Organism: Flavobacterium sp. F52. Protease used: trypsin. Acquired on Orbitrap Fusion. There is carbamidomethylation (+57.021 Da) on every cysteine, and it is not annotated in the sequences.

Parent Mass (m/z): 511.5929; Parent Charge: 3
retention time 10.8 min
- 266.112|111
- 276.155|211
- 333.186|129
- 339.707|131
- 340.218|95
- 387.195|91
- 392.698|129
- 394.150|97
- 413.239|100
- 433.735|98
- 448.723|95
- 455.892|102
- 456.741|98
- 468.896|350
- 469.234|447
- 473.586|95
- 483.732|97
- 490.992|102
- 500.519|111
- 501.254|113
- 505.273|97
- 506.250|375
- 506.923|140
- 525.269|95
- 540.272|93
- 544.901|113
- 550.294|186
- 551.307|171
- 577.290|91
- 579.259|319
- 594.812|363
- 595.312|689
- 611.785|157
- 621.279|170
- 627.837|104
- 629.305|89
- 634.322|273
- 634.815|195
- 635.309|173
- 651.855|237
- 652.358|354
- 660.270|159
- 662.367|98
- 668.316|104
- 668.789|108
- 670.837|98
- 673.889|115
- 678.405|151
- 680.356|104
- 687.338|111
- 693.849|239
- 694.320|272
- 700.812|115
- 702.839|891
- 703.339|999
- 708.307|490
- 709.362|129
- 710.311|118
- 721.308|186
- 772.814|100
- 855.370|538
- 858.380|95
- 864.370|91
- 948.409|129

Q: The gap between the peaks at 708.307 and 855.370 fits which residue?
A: It works out to 147.063, which fits phenylalanine (F) (residue mass 147.068).

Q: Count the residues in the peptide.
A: Peptide length = 13 residues.

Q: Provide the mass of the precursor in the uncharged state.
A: M = (m/z − 1.00728) × 3 = 1531.757 Da.

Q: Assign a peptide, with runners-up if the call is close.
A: KHNGIKFEESSEK, probability 99%

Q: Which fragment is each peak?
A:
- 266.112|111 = ?
- 276.155|211 = y2
- 333.186|129 = ?
- 339.707|131 = b6++
- 340.218|95 = ?
- 387.195|91 = ?
- 392.698|129 = ?
- 394.150|97 = ?
- 413.239|100 = b7++
- 433.735|98 = ?
- 448.723|95 = ?
- 455.892|102 = ?
- 456.741|98 = ?
- 468.896|350 = y12+++
- 469.234|447 = y12+++ M+1
- 473.586|95 = ?
- 483.732|97 = y8-NH3++
- 490.992|102 = ?
- 500.519|111 = ?
- 501.254|113 = ?
- 505.273|97 = ?
- 506.250|375 = ?
- 506.923|140 = ?
- 525.269|95 = ?
- 540.272|93 = y9-NH3++
- 544.901|113 = ?
- 550.294|186 = ?
- 551.307|171 = ?
- 577.290|91 = y10++
- 579.259|319 = y5
- 594.812|363 = ?
- 595.312|689 = ?
- 611.785|157 = ?
- 621.279|170 = ?
- 627.837|104 = ?
- 629.305|89 = b11++
- 634.322|273 = y11++
- 634.815|195 = ?
- 635.309|173 = ?
- 651.855|237 = ?
- 652.358|354 = ?
- 660.270|159 = ?
- 662.367|98 = ?
- 668.316|104 = ?
- 668.789|108 = ?
- 670.837|98 = ?
- 673.889|115 = ?
- 678.405|151 = b6
- 680.356|104 = ?
- 687.338|111 = ?
- 693.849|239 = ?
- 694.320|272 = y12-NH3++
- 700.812|115 = ?
- 702.839|891 = y12++
- 703.339|999 = y12++ M+1
- 708.307|490 = y6
- 709.362|129 = ?
- 710.311|118 = ?
- 721.308|186 = ?
- 772.814|100 = ?
- 855.370|538 = y7
- 858.380|95 = ?
- 864.370|91 = ?
- 948.409|129 = ?